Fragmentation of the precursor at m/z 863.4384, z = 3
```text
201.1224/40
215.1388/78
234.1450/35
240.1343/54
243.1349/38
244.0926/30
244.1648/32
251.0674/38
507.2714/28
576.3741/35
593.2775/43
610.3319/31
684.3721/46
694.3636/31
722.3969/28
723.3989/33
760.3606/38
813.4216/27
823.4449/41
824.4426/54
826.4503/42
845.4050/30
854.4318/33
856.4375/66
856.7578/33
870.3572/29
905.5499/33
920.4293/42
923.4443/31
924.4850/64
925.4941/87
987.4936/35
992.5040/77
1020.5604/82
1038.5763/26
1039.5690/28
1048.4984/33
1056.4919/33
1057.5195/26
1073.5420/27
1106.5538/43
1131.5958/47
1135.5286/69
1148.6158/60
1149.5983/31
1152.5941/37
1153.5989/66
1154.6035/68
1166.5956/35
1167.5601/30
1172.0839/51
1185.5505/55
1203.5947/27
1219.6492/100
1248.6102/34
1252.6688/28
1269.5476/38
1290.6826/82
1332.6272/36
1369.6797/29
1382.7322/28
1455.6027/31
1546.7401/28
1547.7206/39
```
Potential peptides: {"EKNAEQLQDELAAQDESITKLSK": 0.90}
Modified residues: none; Calculated mass: 2587.2977 Da; Intensity explained: 29%; Bond coverage: 10 of 22; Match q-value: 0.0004
Fragment matches: y2 234.15; b2-18 240.13; y5 576.37; b10^2+ 593.28; y11^2+ 610.33; b7 813.42; b8-18 923.44; y9 1020.56; b19-18^2+ 1048.50; b9 1056.49; y19^2+ 1073.54; y10-17 1131.60; y10 1148.62; b10 1185.55; y11 1219.65; y12 1290.68; b12 1369.68

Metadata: Taxonomy: Pocillopora acuta. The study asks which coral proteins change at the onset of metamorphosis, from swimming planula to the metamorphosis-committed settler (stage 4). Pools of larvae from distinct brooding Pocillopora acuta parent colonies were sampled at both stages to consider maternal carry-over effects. The sample: material: whole larvae (pool of 10); time: planula larva. Peptides were produced with trypsin as the protease. How were the spectra acquired? On Q Exactive HF, using HCD.